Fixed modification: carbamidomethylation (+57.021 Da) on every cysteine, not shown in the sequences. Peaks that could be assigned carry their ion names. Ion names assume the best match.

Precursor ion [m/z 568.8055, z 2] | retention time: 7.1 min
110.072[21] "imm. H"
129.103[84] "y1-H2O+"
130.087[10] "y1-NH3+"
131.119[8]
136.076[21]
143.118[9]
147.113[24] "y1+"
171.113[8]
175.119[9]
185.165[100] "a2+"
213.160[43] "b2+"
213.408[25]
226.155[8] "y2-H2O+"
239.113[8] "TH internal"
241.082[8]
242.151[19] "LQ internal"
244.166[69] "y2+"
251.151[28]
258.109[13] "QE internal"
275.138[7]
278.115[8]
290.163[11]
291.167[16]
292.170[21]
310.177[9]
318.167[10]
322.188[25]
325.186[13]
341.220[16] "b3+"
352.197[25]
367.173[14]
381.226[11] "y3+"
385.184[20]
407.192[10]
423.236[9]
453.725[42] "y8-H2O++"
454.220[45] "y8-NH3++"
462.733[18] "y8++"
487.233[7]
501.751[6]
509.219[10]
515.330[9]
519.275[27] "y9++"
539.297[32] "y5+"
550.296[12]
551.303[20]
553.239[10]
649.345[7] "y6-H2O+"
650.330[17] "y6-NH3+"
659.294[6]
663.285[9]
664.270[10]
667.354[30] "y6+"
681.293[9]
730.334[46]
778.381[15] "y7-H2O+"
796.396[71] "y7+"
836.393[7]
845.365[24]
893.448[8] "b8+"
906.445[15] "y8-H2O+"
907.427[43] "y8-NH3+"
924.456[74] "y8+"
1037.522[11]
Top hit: VLQEQGTHPK - 99%
Mods: none
Chemical formula: C49H81N15O16
Share of listed intensity explained: 63%
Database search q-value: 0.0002

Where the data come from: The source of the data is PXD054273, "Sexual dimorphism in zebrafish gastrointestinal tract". Source species: Danio rerio. Conditions of this sample: material: gastrointestinal tract. Proteins were proteolysed with trypsin. Fragmentation was carried out by HCD, with Q Exactive HF as the instrument.